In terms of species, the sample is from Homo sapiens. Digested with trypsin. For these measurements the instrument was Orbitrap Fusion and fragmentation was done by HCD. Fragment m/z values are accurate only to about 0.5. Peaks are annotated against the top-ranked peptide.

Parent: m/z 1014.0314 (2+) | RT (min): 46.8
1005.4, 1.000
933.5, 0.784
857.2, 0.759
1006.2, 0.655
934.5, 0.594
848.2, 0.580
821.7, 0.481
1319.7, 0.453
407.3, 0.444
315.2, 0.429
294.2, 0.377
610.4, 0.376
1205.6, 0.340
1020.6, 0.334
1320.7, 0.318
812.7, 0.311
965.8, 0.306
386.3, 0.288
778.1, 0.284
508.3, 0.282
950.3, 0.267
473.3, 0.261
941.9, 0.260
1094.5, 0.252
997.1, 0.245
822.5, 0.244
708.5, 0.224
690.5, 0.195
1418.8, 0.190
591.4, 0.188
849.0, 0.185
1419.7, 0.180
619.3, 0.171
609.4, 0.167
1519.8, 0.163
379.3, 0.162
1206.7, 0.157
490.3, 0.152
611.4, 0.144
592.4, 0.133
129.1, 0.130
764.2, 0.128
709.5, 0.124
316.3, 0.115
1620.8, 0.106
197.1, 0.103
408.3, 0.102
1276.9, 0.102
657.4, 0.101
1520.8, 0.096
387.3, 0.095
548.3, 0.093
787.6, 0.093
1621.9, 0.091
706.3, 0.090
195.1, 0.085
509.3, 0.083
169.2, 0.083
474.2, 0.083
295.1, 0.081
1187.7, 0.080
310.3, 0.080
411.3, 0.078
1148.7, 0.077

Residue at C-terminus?
Lysine, K.

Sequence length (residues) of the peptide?
The peptide is 20 residues long.

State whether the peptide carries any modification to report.
No, none.

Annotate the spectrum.
129.1 is y1-H2O, 195.1 is b2, 294.2 is b3, 315.2 is y3, 379.3 is a4, 386.3 is y4, 387.3 is y4 13C, 407.3 is b4, 408.3 is b4 13C, 473.3 is y5, 474.2 is y5 13C, 490.3 is b5-H2O, 508.3 is b5, 509.3 is b5 13C, 591.4 is b6-H2O, 609.4 is b6, 610.4 is y6, 611.4 is y6 13C, 690.5 is b7-H2O, 708.5 is b7, 709.5 is b7 13C, 778.1 is b15++, 821.7 is b16++, 822.5 is b8, 857.2 is b17++, 933.5 is y9, 934.5 is y9 13C, 965.8 is y19++, 1005.4 is p-H2O++, 1020.6 is y10, 1094.5 is b11, 1148.7 is y11, 1187.7 is y12-H2O, 1205.6 is y12, 1206.7 is y12 13C, 1319.7 is y13, 1320.7 is y13 13C, 1418.8 is y14, 1419.7 is y14 13C, 1519.8 is y15, 1520.8 is y15 13C, 1620.8 is y16, 1621.9 is y16 13C

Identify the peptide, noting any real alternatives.
#1 PPVLTTVNGQSPPEHSAPAK 0.99

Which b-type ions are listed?
b2, b3, b4, b5, b6, b7, b8, b11, b15, b16 and b17.

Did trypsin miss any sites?
It has none.